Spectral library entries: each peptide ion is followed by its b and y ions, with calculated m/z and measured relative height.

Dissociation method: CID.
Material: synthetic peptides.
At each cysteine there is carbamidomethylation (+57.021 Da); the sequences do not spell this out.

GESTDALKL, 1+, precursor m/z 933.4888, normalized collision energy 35
802.3941/21.0 "b8"
747.4247/62.0 "y7"
674.2991/100.0 "b7"
660.3926/11.0 "y6"
561.2151/22.0 "b6"
559.3450/12.0 "y5"
490.1780/10.0 "b5"
444.3181/29.0 "y4"
375.1510/11.0 "b4"
373.2809/17.0 "y3"
260.1969/2.0 "y2"

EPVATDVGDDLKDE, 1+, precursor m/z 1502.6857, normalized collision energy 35
1373.6431/78.0 "y13"
1355.6326/49.0 "b13"
1276.5903/44.0 "y12"
1240.6056/14.0 "b12"
1177.5219/80.0 "y11"
1112.5106/21.0 "b11"
1106.4847/25.0 "y10"
1005.4371/28.0 "y9"
999.4266/36.0 "b10"
890.4102/100.0 "y8"
884.3996/12.0 "b9"
791.3417/36.0 "y7"
769.3727/8.0 "b8"
734.3203/5.0 "y6"
712.3512/11.0 "b7"
619.2933/26.0 "y5"
504.2664/14.0 "y4"

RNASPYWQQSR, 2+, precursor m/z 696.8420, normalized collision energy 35
1236.5756/27.0 "y10"
1218.5651/10.0 "b10"
1131.5330/7.0 "b9"
1122.5327/13.0 "y9"
1051.4956/11.0 "y8"
1003.4744/18.0 "b8"
964.4636/22.0 "y7"
875.4158/20.0 "b7"
867.4108/2.0 "y6"
704.3475/5.0 "y5"
689.3365/100.0 "b6"
566.2701/1.0 "b9^2"
526.2732/2.0 "b5"
518.2681/4.0 "y4"
502.2408/2.0 "b8^2"
482.7354/2.0 "y7^2"
438.2116/2.0 "b7^2"
429.2205/14.0 "b4"
390.2096/3.0 "y3"
342.1884/3.0 "b3"
271.1513/3.0 "b2"
262.1510/2.0 "y2"

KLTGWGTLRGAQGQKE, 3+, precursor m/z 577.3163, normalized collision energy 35
801.4233/84.0 "y15^2"
791.9443/30.0 "b15^2"
744.8813/100.0 "y14^2"
727.8968/29.0 "b14^2"
717.3526/2.0 "y7"
694.3575/10.0 "y13^2"
665.8467/7.0 "y12^2"
663.8675/6.0 "b13^2"
635.3568/5.0 "b12^2"
571.3275/10.0 "b11^2"
544.2964/1.0 "y10^2"
535.8089/1.0 "b10^2"
507.2982/3.0 "b9^2"
461.2354/2.0 "y4"
276.1554/5.0 "y2"
242.1863/3.0 "b2"

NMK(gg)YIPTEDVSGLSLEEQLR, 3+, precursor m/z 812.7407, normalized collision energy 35
1562.7520/1.0 "b13"
1449.6678/3.0 "b12"
1392.6464/4.0 "b11"
1345.6958/1.0 "y12"
1305.6144/7.0 "b10"
1230.6688/2.0 "y11"
1206.5459/4.0 "b9"
1161.5859/1.0 "y19^2"
1131.6005/81.0 "y10"
1096.0657/13.0 "y18^2"
1091.5190/4.0 "b8"
1075.0095/27.0 "b18^2"
1044.5684/26.0 "y9"
1010.9802/9.0 "b17^2"
987.5469/14.0 "y8"
974.9968/12.0 "y17^2"
962.4764/3.0 "b7"
946.4589/45.0 "b16^2"
893.4651/12.0 "y16^2"
881.9376/29.0 "b15^2"
874.4629/99.0 "y7"
861.4287/2.0 "b6"
836.9230/46.0 "y15^2"
825.3956/11.0 "b14^2"
788.3967/21.0 "y14^2"
787.4308/59.0 "y6"
781.8796/52.0 "b13^2"
764.3760/88.0 "b5"
737.8728/6.0 "y13^2"
725.3376/29.0 "b12^2"
696.8268/7.0 "b11^2"
674.3468/100.0 "y5"
673.3515/3.0 "y12^2"
653.3108/14.0 "b10^2"
651.2919/14.0 "b4"
615.8381/3.0 "y11^2"
603.7766/5.0 "b9^2"
566.3038/10.0 "y10^2"
546.2631/14.0 "b8^2"
545.3042/59.0 "y4"
522.7878/4.0 "y9^2"
494.2771/4.0 "y8^2"
488.2286/9.0 "b3"
481.7419/1.0 "b7^2"
437.7351/2.0 "y7^2"
431.2180/1.0 "b6^2"
416.2616/18.0 "y3"
337.6770/1.0 "y5^2"
326.1496/1.0 "b4^2"
288.2030/11.0 "y2"
246.0907/1.0 "b2"

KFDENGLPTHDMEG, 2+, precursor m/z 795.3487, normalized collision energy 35
1461.5951/7.0 "y13"
1314.5266/6.0 "y12"
1254.5750/11.0 "b11"
1199.4998/8.0 "y11"
1139.5480/13.0 "b10"
1070.4572/8.0 "y10"
1002.4891/12.0 "b9"
956.4142/8.0 "y9"
901.4414/3.0 "b8"
899.3928/4.0 "y8"
804.3887/36.0 "b7"
786.3087/100.0 "y7"
757.8326/92.0 "b13^2"
731.3012/7.0 "y13^2"
693.3113/27.0 "b12^2"
691.3046/3.0 "b6"
689.2559/5.0 "y6"
657.7670/1.0 "y12^2"
634.2831/4.0 "b5"
627.7911/49.0 "b11^2"
600.2535/1.0 "y11^2"
588.2083/14.0 "y5"
570.2776/4.0 "b10^2"
520.2402/3.0 "b4"
451.1493/9.0 "y4"
391.1976/6.0 "b3"
336.1224/3.0 "y3"
276.1707/2.0 "b2"

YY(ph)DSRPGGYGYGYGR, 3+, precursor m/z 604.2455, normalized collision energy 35
1196.4408/3.0 "b10"
1139.4193/2.0 "b9"
1046.4690/8.0 "y10"
976.3560/4.0 "b8"
949.4163/3.0 "y9"
892.3948/2.0 "y8"
835.3734/4.0 "y7"
824.3330/64.0 "y14^2"
818.8088/1.0 "b14^2"
790.2981/2.0 "b13^2"
765.2604/15.0 "b5"
708.7665/2.0 "b12^2"
702.8182/100.0 "y13^2"
680.2557/5.0 "b11^2"
672.3100/24.0 "y6"
645.3047/65.0 "y12^2"
615.2885/9.0 "y5"
598.7241/7.0 "b10^2"
570.2133/12.0 "b9^2"
523.7382/29.0 "y10^2"
522.1272/15.0 "b3"
488.6817/5.0 "b8^2"
460.1709/2.0 "b7^2"
452.2252/22.0 "y4"
418.1903/1.0 "y7^2"
407.1003/16.0 "b2"
395.2037/4.0 "y3"
383.1338/5.0 "b5^2"